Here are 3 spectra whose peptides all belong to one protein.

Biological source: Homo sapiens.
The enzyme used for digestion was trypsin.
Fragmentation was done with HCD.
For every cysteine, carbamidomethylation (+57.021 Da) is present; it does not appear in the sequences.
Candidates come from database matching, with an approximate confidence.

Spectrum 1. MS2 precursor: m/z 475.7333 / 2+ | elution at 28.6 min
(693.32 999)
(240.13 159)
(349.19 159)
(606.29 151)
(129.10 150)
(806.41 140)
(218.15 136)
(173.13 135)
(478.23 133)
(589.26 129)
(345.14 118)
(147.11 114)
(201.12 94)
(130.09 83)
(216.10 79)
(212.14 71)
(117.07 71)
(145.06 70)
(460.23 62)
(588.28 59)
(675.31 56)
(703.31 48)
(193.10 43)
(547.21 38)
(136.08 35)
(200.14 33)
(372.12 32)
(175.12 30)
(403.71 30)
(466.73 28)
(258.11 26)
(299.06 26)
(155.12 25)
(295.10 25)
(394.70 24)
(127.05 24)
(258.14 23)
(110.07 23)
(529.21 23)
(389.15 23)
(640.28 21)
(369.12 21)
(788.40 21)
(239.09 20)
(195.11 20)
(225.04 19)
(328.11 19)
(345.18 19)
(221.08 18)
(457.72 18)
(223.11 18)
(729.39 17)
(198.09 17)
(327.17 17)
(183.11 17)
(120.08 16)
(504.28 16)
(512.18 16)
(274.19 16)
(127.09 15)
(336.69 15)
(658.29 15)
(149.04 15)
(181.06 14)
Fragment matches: 147.11 is y1, 218.15 is y2, 349.19 is y3, 478.23 is y4, 606.29 is y5, 693.32 is y6, 806.41 is y7, 403.71 is y7²⁺, 145.06 is b2, 258.14 is b3, 345.18 is b4, 129.10 is y1-H2O, 130.09 is y1-NH3, 200.14 is y2-H2O, 201.12 is y2-NH3, 460.23 is y4-H2O, 588.28 is y5-H2O, 589.26 is y5-NH3, 675.31 is y6-H2O, 788.40 is y7-H2O, 394.70 is y7-H2O²⁺, 127.05 is b2-H2O, 240.13 is b3-H2O, 327.17 is b4-H2O, 117.07 is a2, 466.73 is parent-H2O²⁺, 198.09 is int(SQ-H2O), 216.10 is int(SQ), 258.11 is int(QE), 345.14 is int(SQE), 389.15 is int(QEM)
Best hit: GSLSQEMAK
Confidence: very strong, 99%

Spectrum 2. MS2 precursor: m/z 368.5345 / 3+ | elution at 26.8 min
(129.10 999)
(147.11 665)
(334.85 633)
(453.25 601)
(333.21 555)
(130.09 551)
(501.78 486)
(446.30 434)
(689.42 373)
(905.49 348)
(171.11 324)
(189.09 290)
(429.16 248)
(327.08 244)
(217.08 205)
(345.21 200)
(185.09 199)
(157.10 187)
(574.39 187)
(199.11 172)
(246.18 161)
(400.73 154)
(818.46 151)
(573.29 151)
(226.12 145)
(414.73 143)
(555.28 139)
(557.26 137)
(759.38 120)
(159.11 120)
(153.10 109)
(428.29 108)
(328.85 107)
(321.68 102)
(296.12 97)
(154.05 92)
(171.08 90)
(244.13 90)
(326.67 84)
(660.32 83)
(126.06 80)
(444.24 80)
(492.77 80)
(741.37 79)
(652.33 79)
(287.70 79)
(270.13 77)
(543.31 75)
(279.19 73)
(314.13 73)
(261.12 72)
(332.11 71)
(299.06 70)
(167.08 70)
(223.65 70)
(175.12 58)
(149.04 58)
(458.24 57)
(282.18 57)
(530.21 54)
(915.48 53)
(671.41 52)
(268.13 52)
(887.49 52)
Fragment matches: 147.11 is y1, 246.18 is y2, 333.21 is y3, 446.30 is y4, 223.65 is y4²⁺, 574.39 is y5, 287.70 is y5²⁺, 689.42 is y6, 345.21 is y6²⁺, 818.46 is y7, 905.49 is y8, 453.25 is y8²⁺, 501.78 is y9²⁺, 334.85 is y9³⁺, 199.11 is b2, 530.21 is b5, 129.10 is y1-H2O, 130.09 is y1-NH3, 428.29 is y4-H2O, 279.19 is y5-NH3²⁺, 671.41 is y6-H2O, 400.73 is y7-H2O²⁺, 887.49 is y8-H2O, 492.77 is y9-H2O²⁺, 268.13 is b3-H2O, 171.11 is a2, 157.10 is int(PS-CO), 167.08 is int(PS-H2O), 185.09 is int(PS), 189.09 is int(SE-CO), 217.08 is int(SE), 244.13 is int(DK), 296.12 is int(PSE-H2O), 314.13 is int(PSE), 332.11 is int(SED), 429.16 is int(PSED), 557.26 is int(PSEDK)
Best hit: TPSEDKLSVK
Confidence: very strong, 99%

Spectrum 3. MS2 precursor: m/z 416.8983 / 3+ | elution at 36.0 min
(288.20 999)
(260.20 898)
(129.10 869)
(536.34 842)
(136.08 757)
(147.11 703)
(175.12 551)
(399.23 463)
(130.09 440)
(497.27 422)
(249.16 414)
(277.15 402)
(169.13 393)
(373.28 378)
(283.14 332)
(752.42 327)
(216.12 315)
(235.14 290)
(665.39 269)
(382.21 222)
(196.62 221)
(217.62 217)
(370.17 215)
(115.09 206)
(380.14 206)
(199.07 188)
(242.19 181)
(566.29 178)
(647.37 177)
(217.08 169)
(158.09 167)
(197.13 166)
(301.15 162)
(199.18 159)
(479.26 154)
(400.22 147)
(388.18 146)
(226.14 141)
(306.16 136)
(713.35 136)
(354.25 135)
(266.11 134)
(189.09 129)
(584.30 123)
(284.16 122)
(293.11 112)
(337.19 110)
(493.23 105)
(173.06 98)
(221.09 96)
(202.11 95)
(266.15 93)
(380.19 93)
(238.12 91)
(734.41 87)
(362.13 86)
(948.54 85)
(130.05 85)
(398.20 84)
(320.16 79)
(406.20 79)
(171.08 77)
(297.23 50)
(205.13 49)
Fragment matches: 147.11 is y1, 260.20 is y2, 373.28 is y3, 536.34 is y4, 665.39 is y5, 752.42 is y6, 948.54 is y8, 173.06 is b2, 301.15 is b3, 398.20 is b4, 497.27 is b5, 584.30 is b6, 713.35 is b7, 129.10 is y1-H2O, 130.09 is y1-NH3, 242.19 is y2-H2O, 647.37 is y5-H2O, 734.41 is y6-H2O, 283.14 is b3-H2O, 380.19 is b4-H2O, 479.26 is b5-H2O, 566.29 is b6-H2O, 169.13 is int(PV-CO), 189.09 is int(SE-CO), 197.13 is int(PV), 199.07 is int(SE-H2O), 217.08 is int(SE), 249.16 is int(YI-CO), 266.15 is int(PVS-H2O), 277.15 is int(YI), 284.16 is int(PVS), 293.11 is int(EY), 362.13 is int(SEY-H2O), 380.14 is int(SEY), 388.18 is int(EYI-H2O), 406.20 is int(EYI), 493.23 is int(SEYI), 136.08 is imm(Y)
Best hit: DGKPVSEYIIK
Confidence: very strong, 99%

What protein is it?
Biorientation of chromosomes in cell division protein 1-like 1 (BOD1L1, Q8NFC6).